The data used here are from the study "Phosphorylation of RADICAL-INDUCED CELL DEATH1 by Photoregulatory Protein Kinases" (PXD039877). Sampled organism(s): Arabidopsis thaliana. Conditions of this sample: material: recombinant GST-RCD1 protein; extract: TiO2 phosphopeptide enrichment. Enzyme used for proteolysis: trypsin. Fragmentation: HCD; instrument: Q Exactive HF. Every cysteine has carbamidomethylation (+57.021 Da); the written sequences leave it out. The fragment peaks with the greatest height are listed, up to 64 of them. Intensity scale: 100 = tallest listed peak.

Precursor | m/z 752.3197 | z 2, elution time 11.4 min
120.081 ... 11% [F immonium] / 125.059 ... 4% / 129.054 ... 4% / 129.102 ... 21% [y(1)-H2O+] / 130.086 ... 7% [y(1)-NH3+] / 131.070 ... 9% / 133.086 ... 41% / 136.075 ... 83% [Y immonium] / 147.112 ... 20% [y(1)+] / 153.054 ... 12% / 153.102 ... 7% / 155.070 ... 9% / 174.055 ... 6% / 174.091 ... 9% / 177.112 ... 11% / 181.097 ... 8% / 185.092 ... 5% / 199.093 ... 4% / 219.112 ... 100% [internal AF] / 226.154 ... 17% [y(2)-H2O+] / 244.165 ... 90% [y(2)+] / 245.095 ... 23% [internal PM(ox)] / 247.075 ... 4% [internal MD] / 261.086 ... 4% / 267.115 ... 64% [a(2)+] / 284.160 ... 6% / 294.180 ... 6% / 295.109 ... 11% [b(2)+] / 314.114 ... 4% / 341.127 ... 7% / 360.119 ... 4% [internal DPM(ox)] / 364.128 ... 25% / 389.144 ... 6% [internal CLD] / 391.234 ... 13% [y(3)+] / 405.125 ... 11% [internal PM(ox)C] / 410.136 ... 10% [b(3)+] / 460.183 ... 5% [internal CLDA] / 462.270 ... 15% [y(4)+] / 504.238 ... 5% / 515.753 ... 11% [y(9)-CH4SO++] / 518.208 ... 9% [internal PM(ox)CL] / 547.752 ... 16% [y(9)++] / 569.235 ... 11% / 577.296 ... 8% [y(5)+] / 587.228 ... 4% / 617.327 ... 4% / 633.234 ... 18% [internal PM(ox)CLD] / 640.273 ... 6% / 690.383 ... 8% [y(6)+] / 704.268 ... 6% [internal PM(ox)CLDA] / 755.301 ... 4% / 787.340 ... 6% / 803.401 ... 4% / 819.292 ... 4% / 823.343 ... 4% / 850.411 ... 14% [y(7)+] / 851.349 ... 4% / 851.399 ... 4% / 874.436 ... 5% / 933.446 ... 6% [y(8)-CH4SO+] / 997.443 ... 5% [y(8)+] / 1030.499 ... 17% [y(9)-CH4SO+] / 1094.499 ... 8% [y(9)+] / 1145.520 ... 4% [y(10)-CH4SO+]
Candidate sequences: {"YMDPM(ox)CLDAFPK": "very strong"}
Modifications: oxidation on M5
Mass error: +0.3 ppm
Bonds covered: 10 of 11
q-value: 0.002
Protein match: Glutathione S-transferase class-mu 26 kDa isozyme (P08515)
Protein positions: 164-175
Taxon: Schistosoma japonicum
Neutral mass: 1502.625 Da
Order not fixed by the main ion series: Y1-M2